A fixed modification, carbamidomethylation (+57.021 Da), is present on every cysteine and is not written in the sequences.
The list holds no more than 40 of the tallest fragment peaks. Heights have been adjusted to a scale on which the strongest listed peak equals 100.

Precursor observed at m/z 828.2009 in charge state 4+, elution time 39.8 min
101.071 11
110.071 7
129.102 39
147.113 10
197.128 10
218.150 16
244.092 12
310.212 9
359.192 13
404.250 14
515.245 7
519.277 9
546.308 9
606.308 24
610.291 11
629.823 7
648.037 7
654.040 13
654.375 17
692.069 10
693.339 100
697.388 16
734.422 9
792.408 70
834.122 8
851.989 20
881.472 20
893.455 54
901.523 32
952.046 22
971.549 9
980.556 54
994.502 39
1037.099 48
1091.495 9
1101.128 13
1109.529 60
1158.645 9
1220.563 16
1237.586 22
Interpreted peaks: 147.113 [y1 +K]; 218.150 [y2 +A]; 404.250 [y4 +SV]; 519.277 [y5 +D]; 606.308 [y6 +S]; 693.339 [y7 +S]; 792.408 [y8 +V]; 893.455 [y9 +T]; 994.502 [y10 +T]; 1109.529 [y11 +D]; 1237.586 [y12 +Q]; 359.192 [b3 +KTE]; 881.472 [b8]; 546.308 [b10(2+) +PI]; 697.388 [b13(2+) +SSK]; 851.989 [b16(2+) +PVI]; 901.523 [b17(2+) +V]; 952.046 [b18(2+) +T]; 980.556 [b19(2+) +G]; 654.040 [b19(3+)]; 1037.099 [b20(2+) +L]; 1101.128 [b21(2+) +Q]; 734.422 [b21(3+)]; 1158.645 [b22(2+) +D]; 129.102 [y1-18]; 1220.563 [y12-17]; 610.291 [y12-18(2+)]; 971.549 [b19-18(2+)]; 197.128 [internal PV]; 244.092 [internal QD]; 310.212 [internal PVI]; 101.071 [Q immonium]; 654.375 [b19(3+) 13C]
Best hit: KTEPKAPEPISSKPVIVTGLQDTTVSSDSVAK
Probability correct: 99%
Chemical formula: C144H245N37O51
Monoisotopic mass: 3308.7715 Da
Precursor mass error: +0.9 ppm
Matched intensity: 94%
Bond coverage: 19 of 31
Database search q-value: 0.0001
Protein match: Titin (TTN, Q8WZ42)
Residues: 33766-33797
Neutral mass: 3308.774 Da

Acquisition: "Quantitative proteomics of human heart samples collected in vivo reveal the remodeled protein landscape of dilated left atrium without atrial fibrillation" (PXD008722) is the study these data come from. The sample was prepared from Homo sapiens. Recorded for this sample: material: right atrium biopsy; clinical group: mitral valve regurgitation; fraction: 4. Protein digestion was performed with trypsin. The mass spectrometer used was Q Exactive, with HCD as the fragmentation method.